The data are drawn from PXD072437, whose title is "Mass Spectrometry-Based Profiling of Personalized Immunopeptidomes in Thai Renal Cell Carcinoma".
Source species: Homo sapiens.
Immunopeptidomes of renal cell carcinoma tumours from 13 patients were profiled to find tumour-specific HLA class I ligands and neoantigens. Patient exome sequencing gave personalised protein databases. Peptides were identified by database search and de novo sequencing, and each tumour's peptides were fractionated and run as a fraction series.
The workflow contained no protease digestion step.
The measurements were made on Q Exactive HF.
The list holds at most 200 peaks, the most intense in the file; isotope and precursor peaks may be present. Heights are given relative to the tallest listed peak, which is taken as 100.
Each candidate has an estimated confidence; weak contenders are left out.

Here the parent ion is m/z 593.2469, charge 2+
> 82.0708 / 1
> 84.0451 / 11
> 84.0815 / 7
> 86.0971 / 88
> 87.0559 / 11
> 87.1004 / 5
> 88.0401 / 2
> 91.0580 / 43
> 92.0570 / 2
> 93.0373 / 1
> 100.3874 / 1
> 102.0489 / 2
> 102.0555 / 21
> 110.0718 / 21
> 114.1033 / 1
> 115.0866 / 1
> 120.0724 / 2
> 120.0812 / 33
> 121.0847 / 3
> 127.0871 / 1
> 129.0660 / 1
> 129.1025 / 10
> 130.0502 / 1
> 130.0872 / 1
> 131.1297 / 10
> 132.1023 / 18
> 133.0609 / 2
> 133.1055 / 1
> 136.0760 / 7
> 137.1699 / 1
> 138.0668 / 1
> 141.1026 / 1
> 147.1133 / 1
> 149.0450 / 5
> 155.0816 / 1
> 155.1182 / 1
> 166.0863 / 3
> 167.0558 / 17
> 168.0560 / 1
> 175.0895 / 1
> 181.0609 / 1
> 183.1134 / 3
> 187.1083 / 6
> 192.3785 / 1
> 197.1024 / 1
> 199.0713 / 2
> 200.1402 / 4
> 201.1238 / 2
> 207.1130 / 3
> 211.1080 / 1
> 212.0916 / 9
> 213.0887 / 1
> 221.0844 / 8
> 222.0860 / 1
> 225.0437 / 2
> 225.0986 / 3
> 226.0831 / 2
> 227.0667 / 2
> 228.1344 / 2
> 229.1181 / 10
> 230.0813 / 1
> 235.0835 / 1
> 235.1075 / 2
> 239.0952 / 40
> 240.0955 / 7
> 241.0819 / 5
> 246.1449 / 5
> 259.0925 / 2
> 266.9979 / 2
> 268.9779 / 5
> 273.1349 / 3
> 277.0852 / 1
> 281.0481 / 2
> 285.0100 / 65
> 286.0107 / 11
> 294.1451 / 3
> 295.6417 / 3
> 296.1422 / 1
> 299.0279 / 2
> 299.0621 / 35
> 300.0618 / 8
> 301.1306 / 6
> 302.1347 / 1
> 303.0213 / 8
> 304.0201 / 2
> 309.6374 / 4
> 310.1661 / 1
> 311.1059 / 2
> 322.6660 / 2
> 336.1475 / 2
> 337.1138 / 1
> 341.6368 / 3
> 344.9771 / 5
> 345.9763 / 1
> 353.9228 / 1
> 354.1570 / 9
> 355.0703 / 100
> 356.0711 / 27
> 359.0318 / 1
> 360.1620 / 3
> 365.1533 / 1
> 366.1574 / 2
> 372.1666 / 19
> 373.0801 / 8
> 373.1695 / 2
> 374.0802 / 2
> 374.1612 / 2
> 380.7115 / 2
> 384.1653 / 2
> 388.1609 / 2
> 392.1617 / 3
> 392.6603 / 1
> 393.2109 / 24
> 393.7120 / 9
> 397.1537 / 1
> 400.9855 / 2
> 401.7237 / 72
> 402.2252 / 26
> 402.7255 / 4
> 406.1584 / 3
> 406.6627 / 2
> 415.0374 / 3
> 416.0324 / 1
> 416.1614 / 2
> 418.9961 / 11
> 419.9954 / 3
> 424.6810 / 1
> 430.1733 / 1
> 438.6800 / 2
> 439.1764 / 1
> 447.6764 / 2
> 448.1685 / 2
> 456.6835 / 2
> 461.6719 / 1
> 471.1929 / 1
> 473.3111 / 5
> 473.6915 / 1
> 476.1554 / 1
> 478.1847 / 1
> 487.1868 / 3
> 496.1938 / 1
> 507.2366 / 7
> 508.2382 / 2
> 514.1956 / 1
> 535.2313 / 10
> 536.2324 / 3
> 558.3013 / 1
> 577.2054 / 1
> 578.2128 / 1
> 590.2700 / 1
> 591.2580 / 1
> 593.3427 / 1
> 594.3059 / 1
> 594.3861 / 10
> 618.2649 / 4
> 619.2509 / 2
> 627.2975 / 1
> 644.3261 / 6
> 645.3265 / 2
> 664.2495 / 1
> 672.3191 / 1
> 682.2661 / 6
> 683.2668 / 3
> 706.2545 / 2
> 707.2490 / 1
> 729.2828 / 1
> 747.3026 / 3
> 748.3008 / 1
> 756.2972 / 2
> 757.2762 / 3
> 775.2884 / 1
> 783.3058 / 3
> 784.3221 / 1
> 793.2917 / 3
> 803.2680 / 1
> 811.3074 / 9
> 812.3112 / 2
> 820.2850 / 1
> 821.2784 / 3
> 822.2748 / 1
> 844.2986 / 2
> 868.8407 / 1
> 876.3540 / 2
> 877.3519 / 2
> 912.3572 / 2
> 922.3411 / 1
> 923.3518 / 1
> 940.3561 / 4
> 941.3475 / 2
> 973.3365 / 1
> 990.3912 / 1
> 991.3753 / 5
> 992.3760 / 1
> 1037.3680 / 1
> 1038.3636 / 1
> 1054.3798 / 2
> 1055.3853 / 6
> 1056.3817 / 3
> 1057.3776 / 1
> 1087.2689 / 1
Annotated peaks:
  132.1023 y1
  246.1449 y2
  235.1075 b2
  372.1666 b3
  535.2313 b4
  682.2661 b5
  341.6368 b5^2
  811.3074 b6
  406.1584 b6^2
  940.3561 b7
  228.1344 y2-H2O
  229.1181 y2-NH3
  354.1570 b3-H2O
  618.2649 b5-CH4SO
  664.2495 b5-H2O
  793.2917 b6-H2O
  397.1537 b6-H2O^2
  876.3540 b7-CH4SO
  922.3411 b7-H2O
  461.6719 b7-H2O^2
  990.3912 b8-CH4SO
  1037.3680 b8-NH3
  207.1130 a2
  507.2366 a4
  912.3572 a7
  388.1609 int. SHY
  448.1685 int. HYM[Oxidation]
  577.2054 int. HYM[Oxidation]E
  84.0451 imm(E-H2O)
  86.0971 imm(L/I)
  87.0559 imm(N)
  102.0555 imm(E)
  110.0718 imm(H)
  120.0812 imm(F)
  136.0760 imm(Y)
  87.1004 imm(L/I) M+1
  121.0847 imm(F) M+1
  133.1055 y1 M+1
  373.1695 b3 M+1
  406.6627 b6^2 M+1
  508.2382 a4 M+1
  536.2324 b4 M+1
  683.2668 b5 M+1
  812.3112 b6 M+1
  877.3519 b7-CH4SO M+1
  923.3518 b7-H2O M+1
  1038.3636 b8-NH3 M+1
Peptide: FSHYM[Oxidation]EENL
Chance of being right: 99%
PTMs: oxidation on M5
Calculated mass: 1184.4808 Da
Explained intensity: 30%
Bond coverage: 7 of 8
Protein match: Serine/threonine-protein kinase PLK2 (PLK2, Q9NYY3)
Taxon: Homo sapiens
Measured neutral mass: 1184.479 Da